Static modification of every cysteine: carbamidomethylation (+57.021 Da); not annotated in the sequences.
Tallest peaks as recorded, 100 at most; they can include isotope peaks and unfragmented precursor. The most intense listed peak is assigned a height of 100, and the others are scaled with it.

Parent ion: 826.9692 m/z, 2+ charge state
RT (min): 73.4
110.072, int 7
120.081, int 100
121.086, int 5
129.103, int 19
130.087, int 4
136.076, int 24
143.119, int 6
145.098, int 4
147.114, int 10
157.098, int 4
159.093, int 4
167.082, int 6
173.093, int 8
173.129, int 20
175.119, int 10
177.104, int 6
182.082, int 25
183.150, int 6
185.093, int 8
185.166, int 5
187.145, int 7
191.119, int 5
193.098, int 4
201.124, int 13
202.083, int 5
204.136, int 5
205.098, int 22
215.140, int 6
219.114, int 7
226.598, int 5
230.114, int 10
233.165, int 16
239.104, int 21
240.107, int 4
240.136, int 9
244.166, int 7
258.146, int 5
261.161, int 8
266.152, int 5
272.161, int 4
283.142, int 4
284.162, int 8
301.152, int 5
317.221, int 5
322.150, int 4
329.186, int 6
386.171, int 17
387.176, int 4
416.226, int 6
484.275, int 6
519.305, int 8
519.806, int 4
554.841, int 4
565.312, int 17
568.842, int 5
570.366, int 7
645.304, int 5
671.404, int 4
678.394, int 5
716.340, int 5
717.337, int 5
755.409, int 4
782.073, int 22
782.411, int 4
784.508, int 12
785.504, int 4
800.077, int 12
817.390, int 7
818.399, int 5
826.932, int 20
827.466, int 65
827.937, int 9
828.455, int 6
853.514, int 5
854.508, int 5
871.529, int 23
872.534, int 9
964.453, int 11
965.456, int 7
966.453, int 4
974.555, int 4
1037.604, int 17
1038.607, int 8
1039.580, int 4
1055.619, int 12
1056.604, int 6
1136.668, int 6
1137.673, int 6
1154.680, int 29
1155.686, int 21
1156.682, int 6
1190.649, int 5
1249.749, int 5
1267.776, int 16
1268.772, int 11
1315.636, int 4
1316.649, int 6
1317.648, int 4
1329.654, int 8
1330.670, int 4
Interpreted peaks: 182.082 y1, 239.104 y2, 386.171 y3, 782.411 y7, 570.366 b5, 671.404 b6, 784.508 b7, 871.529 b8, 1055.619 b10, 1154.680 b11, 1267.776 b12, 853.514 b8-H2O, 1037.604 b10-H2O, 519.305 b10-H2O^2+, 1136.668 b11-H2O, 568.842 b11-H2O^2+, 1249.749 b12-H2O, 266.152 internal PSV-H2O, 284.162 internal PSV, 329.186 internal ITN, 120.081 imm. F, 136.076 imm. Y, 121.086 imm. F iso1, 240.107 y2 iso1, 387.176 y3 iso1, 519.806 b10-H2O^2+ iso1, 785.504 b7 iso1, 872.534 b8 iso1, 1038.607 b10-H2O iso1, 1137.673 b11-H2O iso1, 1155.686 b11 iso1, 1156.682 b11 iso2, 1268.772 b12 iso1
Proposed sequence: KITNLTLSPSVIFGY 0.99
PTMs: none
Elemental formula: C78H125N17O22
Precursor mass error: +3.2 ppm
Share of listed intensity explained: 44%
Backbone bonds with an ion: 9 of 14
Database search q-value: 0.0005
Taxon: Arabidopsis thaliana
Order not shown by the fragments: K1-L5, P9-S10

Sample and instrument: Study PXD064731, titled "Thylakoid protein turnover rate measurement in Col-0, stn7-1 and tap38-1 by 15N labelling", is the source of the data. organism=Arabidopsis thaliana. Sample conditions: strain: Col-0; genotype: wild type; treatment: 15N metabolic labelling. Proteolysis: trypsin. Instrument = Orbitrap Exploris 240; fragmentation = HCD.